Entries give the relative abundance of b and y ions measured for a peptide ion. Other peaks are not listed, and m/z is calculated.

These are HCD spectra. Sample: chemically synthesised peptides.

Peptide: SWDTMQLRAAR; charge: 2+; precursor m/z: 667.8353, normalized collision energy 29
175.119	22	y1
246.156	2	y2
274.119	14	b2
317.193	6	y3
389.146	6	b3
423.242	2	y7²⁺
473.294	2	y4
473.766	100	y8²⁺
490.193	5	b4
531.280	7	y9²⁺
624.319	1	y10²⁺
1018.477	4	b8
1061.552	3	y9
1089.515	1	b9
1160.552	11	b10

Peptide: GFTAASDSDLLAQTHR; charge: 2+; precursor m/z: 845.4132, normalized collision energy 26
175.119	21	y1
205.097	13	b2
306.145	36	b3
312.178	21	y2
377.182	25	b4
413.226	41	y3
448.219	30	b5
520.778	3	y9²⁺
535.251	12	b6
541.284	39	y4
578.291	4	y10²⁺
612.321	79	y5
621.807	23	y11²⁺
650.278	10	b7
657.326	27	y12²⁺
692.844	39	y13²⁺
725.405	43	y6
737.310	4	b8
743.368	68	y14²⁺
816.902	6	y15²⁺
838.489	35	y7
852.337	12	b9
953.516	24	y8
965.421	10	b10
1040.548	52	y9
1078.505	10	b11
1149.542	6	b12
1155.575	44	y10
1242.607	100	y11
1277.601	5	b13
1313.644	49	y12
1384.682	16	y13
1485.729	3	y14
1515.707	4	b15

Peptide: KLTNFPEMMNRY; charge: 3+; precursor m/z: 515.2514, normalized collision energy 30
182.081	42	y1
242.186	4	b2
292.136	6	y4²⁺
302.676	2	b5²⁺
338.182	5	y2
343.234	3	b3
351.203	4	b6²⁺
357.657	12	y5²⁺
452.225	43	y3
457.277	27	b4
470.704	56	y7²⁺
544.239	5	y8²⁺
583.266	87	y4
604.345	94	b5
708.326	3	y11²⁺
714.306	100	y5
830.441	43	b7
843.349	42	y6
940.402	25	y7
961.481	11	b8

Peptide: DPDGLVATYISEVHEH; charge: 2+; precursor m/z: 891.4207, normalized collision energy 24
156.077	22	y1
213.087	6	b2
285.119	9	y2
328.114	9	b3
385.135	28	b4
422.178	25	y3
498.219	95	b5
521.247	14	y4
597.288	100	b6
642.815	6	y11²⁺
650.289	9	y5
668.325	52	b7
699.357	3	y12²⁺
727.867	14	y13²⁺
737.321	41	y6
769.373	28	b8
785.381	11	y14²⁺
813.886	6	b15²⁺
833.907	66	y15²⁺
850.405	41	y7
932.436	13	b9
1013.469	50	y8
1045.520	14	b10
1114.516	65	y9
1185.553	99	y10
1284.622	53	y11

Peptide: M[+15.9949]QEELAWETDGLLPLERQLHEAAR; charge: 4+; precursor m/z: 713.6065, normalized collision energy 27
175.119	2	y1
276.101	11	b2
317.193	2	y3
405.144	6	b3
440.577	9	y11³⁺
446.236	1	y4
478.272	5	y12³⁺
490.773	2	y8²⁺
534.186	9	b4
534.974	3	y14³⁺
555.294	1	y9²⁺
573.316	2	y15³⁺
583.295	2	y5
606.999	12	y16³⁺
611.836	1	y10²⁺
647.271	12	b5
650.013	6	y17³⁺
660.363	100	y11²⁺
712.039	8	y18³⁺
716.905	36	y12²⁺
718.308	34	b6
735.719	2	y19³⁺
773.447	10	y13²⁺
801.957	48	y14²⁺
816.427	3	y21³⁺
859.471	100	y15²⁺
904.387	12	b7
909.995	55	y16²⁺
974.516	21	y17²⁺
1033.430	5	b8
1067.556	5	y18²⁺
1103.074	2	y19²⁺
1306.526	3	b11

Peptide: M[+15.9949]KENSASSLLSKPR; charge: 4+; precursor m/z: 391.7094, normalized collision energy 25
175.119	4	y1
244.153	2	y4²⁺
272.172	14	y2
276.138	3	b2
296.515	4	y8³⁺
300.695	9	y5²⁺
303.631	4	b5²⁺
357.237	12	y6²⁺
387.219	5	y11³⁺
400.267	7	y3
400.753	21	y7²⁺
405.180	3	b3
444.269	100	y8²⁺
472.932	2	y13³⁺
479.788	24	y9²⁺
487.299	43	y4
519.223	4	b4
523.304	3	y10²⁺
580.325	1	y11²⁺
600.383	28	y5
606.255	7	b5
713.467	6	y6
800.499	2	y7

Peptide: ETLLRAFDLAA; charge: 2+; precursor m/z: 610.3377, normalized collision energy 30
161.092	43	y2
231.098	8	b2
274.176	2	y3
344.182	3	b3
473.753	16	b8²⁺
530.295	11	b9²⁺
613.367	7	b5
684.404	6	b6
763.410	7	y7
831.472	11	b7
876.494	9	y8
946.499	100	b8
989.578	12	y9
1059.583	63	b9
1130.620	7	b10

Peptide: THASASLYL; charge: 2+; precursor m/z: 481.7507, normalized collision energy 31
132.102	97	y1
239.114	64	b2
295.165	82	y2
310.151	48	b3
397.183	20	b4
468.220	42	b5
555.252	100	b6
668.336	86	b7
831.400	21	b8